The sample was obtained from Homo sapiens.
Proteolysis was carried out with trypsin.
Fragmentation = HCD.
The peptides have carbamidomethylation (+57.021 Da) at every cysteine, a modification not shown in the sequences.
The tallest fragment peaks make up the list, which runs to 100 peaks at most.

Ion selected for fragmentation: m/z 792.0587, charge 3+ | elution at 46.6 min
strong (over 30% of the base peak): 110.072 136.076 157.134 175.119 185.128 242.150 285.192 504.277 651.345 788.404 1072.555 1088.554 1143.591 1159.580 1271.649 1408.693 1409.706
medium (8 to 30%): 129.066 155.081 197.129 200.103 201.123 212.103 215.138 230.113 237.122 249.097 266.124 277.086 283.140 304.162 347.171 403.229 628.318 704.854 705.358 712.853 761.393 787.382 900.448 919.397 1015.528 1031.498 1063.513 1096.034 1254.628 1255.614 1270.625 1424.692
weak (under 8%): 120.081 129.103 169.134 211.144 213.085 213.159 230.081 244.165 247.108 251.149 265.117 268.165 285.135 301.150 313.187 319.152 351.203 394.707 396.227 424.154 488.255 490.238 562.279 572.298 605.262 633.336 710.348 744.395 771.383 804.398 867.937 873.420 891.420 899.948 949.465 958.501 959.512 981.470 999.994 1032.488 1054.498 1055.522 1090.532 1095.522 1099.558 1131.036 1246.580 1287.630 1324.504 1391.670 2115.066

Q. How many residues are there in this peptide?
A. Its length is 22 residues.

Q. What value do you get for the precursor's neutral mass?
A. 2373.154 Da. Working: subtract the proton mass 1.00728 from the m/z, then multiply by 3.

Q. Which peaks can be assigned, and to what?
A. 110.072 [immonium H], 120.081 [immonium F], 129.066 [AG internal], 136.076 [immonium Y], 157.134 [a2+], 175.119 [y1+], 185.128 [b2+], 200.103 [QA internal], 201.123 [TV internal], 212.103 [GAT-H2O internal], 230.113 [GAT internal], 237.122 [TY-CO internal], 242.150 [b3+], 247.108 [TY-H2O internal], 251.149 [IH internal], 265.117 [TY internal], 266.124 [HQ internal], 277.086 [M[Oxidation]E internal], 285.135 [HF internal], 285.192 [a4+], 301.150 [AGAT internal], 304.162 [y2+], 313.187 [b4+], 394.707 [y6++], 396.227 [b5-H2O+], 403.229 [y3+], 504.277 [y4+], 572.298 [y11++], 633.336 [y5-H2O+], 651.345 [y5+], 704.854 [y13++], 705.358 [y13++ iso1], 761.393 [y14++], 771.383 [y6-NH3+], 788.404 [y6+], 958.501 [y8+], 959.512 [y8+ iso1], 1015.528 [y9+], 1031.498 [y18++], 1055.522 [y10-NH3+], 1072.555 [y10+], 1095.522 [y20++], 1131.036 [y21++], 1143.591 [y11+], 1254.628 [y12-NH3+], 1271.649 [y12+], 1391.670 [y13-NH3+], 1408.693 [y13+], 1409.706 [y13+ iso1]

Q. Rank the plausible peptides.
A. LAGATYM[Oxidation]EIHQAGGGIHFTVER
Estimated confidence: almost certain, 99%
Also possible: nothing close

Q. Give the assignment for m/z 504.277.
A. The ion y4+ gives the peak at m/z 504.277; it corresponds to the last 4 residues (TVER), charge 1+.